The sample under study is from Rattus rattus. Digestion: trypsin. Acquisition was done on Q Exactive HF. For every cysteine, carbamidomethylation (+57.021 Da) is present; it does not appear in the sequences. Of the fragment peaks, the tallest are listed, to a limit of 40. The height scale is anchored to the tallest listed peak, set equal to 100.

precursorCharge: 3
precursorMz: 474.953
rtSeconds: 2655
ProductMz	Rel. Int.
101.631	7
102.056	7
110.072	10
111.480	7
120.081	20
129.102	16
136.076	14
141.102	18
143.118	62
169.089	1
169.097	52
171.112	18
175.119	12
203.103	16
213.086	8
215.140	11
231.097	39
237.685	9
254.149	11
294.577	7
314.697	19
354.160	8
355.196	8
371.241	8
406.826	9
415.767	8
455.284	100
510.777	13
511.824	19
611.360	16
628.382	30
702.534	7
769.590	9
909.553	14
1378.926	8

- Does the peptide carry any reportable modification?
  No modification to report.

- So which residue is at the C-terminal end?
  Arginine (R).

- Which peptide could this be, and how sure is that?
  {"GLTEIPAIPSRIR": "99%"}

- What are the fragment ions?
  102.056 → Imm-E
141.102 → int(PA-CO)
143.118 → a2
169.097 → int(PA)
171.112 → b2
175.119 → y1
203.103 → int(TE-CO)
213.086 → int(TE-H2O)
215.140 → int(LT)
231.097 → int(TE)
254.149 → b3-H2O
314.697 → y5++
371.241 → y6++
455.284 → y8++
511.824 → y9++
611.360 → y5-NH3
628.382 → y5
909.553 → y8